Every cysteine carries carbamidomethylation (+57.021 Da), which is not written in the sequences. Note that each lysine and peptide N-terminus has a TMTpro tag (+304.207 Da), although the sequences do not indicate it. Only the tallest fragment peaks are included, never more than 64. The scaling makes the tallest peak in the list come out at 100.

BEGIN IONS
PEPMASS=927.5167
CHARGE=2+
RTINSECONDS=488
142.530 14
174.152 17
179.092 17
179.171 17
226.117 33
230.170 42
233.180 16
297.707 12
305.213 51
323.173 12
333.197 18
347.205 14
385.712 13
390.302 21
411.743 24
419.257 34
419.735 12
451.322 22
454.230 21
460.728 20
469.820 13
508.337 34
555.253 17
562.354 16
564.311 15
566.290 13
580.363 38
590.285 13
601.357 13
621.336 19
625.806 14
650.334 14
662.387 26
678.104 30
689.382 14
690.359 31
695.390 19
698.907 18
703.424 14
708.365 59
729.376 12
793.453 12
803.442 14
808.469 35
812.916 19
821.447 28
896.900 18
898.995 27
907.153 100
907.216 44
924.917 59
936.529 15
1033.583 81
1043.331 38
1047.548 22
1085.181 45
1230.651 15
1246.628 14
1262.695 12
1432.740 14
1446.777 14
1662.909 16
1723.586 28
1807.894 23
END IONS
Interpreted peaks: 451.322 is y1, 580.363 is y2, 695.390 is y3, 808.469 is y4, 936.529 is y5, 1033.583 is y6, 419.257 is b1, 621.336 is b3, 708.365 is b4, 821.447 is b5, 562.354 is y2-H2O, 690.359 is b4-H2O, 803.442 is b5-H2O, 793.453 is a5, 454.230 is int(PQLN[Deamidated]), 305.213 is cleaved tag
Rank 1: NAMSLPQLN[Deamidated]EK (0.99)
Calculated monoisotopic mass: 1853.0214 Da; Precursor mass error: -1.4 ppm; Observed mass: 1853.019 Da

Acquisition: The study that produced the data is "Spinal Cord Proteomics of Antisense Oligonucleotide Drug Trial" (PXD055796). Sample organism: Homo sapiens. Sample details: run type: fraction series; material: spinal cord tissue; extract: high-pH reversed-phase peptide fraction; fraction: 87. Peptides were generated by digestion with trypsin. MS2 spectra: HCD, acquired on Orbitrap Astral.